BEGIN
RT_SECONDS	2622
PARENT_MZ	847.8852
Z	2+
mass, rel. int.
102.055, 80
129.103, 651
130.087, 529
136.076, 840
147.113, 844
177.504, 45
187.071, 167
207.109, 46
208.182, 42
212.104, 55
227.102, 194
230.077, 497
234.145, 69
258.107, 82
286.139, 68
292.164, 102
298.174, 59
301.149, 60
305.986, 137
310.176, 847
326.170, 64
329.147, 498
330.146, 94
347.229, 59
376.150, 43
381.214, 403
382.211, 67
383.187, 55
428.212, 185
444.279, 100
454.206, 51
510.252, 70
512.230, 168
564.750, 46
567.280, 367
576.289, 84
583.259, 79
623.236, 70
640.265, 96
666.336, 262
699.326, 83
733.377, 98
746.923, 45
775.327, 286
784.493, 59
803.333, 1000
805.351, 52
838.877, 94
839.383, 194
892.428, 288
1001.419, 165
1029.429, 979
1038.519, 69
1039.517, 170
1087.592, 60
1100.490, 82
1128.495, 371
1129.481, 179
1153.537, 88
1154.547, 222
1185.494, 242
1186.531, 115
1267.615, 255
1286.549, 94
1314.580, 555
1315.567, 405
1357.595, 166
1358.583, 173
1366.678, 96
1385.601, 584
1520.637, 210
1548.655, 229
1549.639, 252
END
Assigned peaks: 147.113 [y(1) +K] | 310.176 [y(2) +Y] | 381.214 [y(3) +A] | 510.252 [y(4) +E] | 567.280 [y(5) +G] | 666.336 [y(6) +V] | 892.428 [y(8) +PE] | 699.326 [y(12) 2+] | 454.206 [b(4)] | 583.259 [b(5) +E] | 640.265 [b(6) +G] | 803.333 [b(7) +Y] | 1029.429 [b(9) +PE] | 1128.495 [b(10) +V] | 564.750 [b(10) 2+] | 1185.494 [b(11) +G] | 1314.580 [b(12) +E] | 1385.601 [b(13) +A] | 1548.655 [b(14) +Y] | 129.103 [y(1)-H2O] | 130.087 [y(1)-NH3] | 292.164 [y(2)-H2O] | 623.236 [b(6)-NH3] | 1357.595 [a(13)] | 838.877 [prec-H2O 2+] | 839.383 [prec-NH3 2+] | 187.071 [internal AD] | 227.102 [internal PE] | 258.107 [internal GEA] | 286.139 [internal EVG] | 326.170 [internal PEV] | 102.055 [imm(E)] | 136.076 [imm(Y)]
First choice: (-17.03)-QADREGYPEVGEAYK, probability 99%
Monoisotopic mass: 1693.7584 Da
Mass error: -1.5 ppm
Explained intensity: 66%
Cleavages seen: 11 of 14
Protein match: Rubrerythrin (Rr) (CD630_14740, Q18BZ4)
Protein's organism: Clostridioides difficile
Precursor neutral mass: 1693.756 Da

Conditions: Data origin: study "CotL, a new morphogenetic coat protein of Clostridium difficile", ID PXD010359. Derived from Clostridioides difficile 630. Peptides were produced with trypsin as the protease. How were the spectra acquired? On Q Exactive HF, using HCD.